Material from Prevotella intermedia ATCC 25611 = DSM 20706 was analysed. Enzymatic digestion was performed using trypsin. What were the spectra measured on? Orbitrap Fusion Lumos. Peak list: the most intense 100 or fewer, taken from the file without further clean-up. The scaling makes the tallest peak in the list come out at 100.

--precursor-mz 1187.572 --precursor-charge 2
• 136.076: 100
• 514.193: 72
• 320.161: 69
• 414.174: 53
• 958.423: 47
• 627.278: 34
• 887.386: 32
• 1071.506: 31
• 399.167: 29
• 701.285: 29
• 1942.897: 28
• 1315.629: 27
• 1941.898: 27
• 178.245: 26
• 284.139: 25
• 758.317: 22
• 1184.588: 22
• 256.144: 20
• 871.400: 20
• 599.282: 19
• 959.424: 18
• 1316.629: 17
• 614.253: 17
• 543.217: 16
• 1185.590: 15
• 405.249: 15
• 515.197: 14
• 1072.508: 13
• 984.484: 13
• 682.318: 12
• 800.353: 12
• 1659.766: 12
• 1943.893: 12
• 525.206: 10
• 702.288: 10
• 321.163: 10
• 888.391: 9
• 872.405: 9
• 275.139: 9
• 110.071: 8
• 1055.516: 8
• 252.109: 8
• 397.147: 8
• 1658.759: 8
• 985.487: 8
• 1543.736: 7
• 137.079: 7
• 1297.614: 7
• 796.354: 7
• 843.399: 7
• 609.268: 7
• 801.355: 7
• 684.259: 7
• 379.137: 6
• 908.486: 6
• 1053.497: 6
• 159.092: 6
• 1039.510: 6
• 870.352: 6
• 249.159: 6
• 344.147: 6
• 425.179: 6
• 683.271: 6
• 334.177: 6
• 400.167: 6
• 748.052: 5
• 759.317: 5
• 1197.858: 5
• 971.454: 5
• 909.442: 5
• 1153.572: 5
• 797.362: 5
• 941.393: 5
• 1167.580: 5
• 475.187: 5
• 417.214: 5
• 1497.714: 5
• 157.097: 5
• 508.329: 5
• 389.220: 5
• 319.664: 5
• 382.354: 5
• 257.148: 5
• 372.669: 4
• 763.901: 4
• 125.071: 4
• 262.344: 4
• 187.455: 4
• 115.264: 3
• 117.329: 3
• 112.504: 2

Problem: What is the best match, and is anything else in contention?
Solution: VGYLPWDDIMLLASVSAEHNGS
Assignment confidence: very high, 99%
Close rivals: none found

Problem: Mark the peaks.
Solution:
| m/z | ion |
|---|---|
| 136.076 | imm(Y) |
| 514.193 | int. PWDD |
| 320.161 | b3 |
| 414.174 | y4 |
| 958.423 | y10 |
| 627.278 | int. PWDDI |
| 887.386 | y9 |
| 1071.506 | y11 |
| 399.167 | int. PWD |
| 701.285 | y7 |
| 1942.897 | y18 isotope |
| 1315.629 | y13 |
| 1941.898 | y18 |
| 284.139 | int. PW |
| 758.317 | int. PWDDIM |
| 1184.588 | y12 |
| 256.144 | int. PW-CO |
| 959.424 | y10 isotope |
| 1316.629 | y13 isotope |
| 614.253 | y6 |
| 543.217 | y5 |
| 1185.590 | y12 isotope |
| 515.197 | int. PWDD isotope |
| 1072.508 | y11 isotope |
| 800.353 | y8 |
| 1659.766 | y16 isotope |
| 1943.893 | y18 2nd isotope |
| 525.206 | y5-H2O |
| 702.288 | y7 isotope |
| 321.163 | b3 isotope |
| 888.391 | y9 isotope |
| 110.071 | imm(H) |
| 252.109 | int. HN |
| 397.147 | y4-NH3 |
| 1658.759 | y16 |
| 1543.736 | y15 |
| 137.079 | imm(Y) isotope |
| 1297.614 | y13-H2O |
| 801.355 | y8 isotope |
| 684.259 | y7-NH3 |
| 1053.497 | y11-H2O |
| 159.092 | imm(W) |
| 870.352 | y9-NH3 |
| 344.147 | int. DDI |
| 425.179 | int. SAEH |
| 683.271 | y7-H2O |
| 334.177 | int. GYL |
| 400.167 | int. PWD isotope |
| 759.317 | int. PWDDIM isotope |
| 971.454 | y18(2+) |
| 941.393 | y10-NH3 |
| 475.187 | int. DDIM |
| 157.097 | b2 |
| 257.148 | int. PW-CO isotope |

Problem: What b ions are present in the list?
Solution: b2 and b3.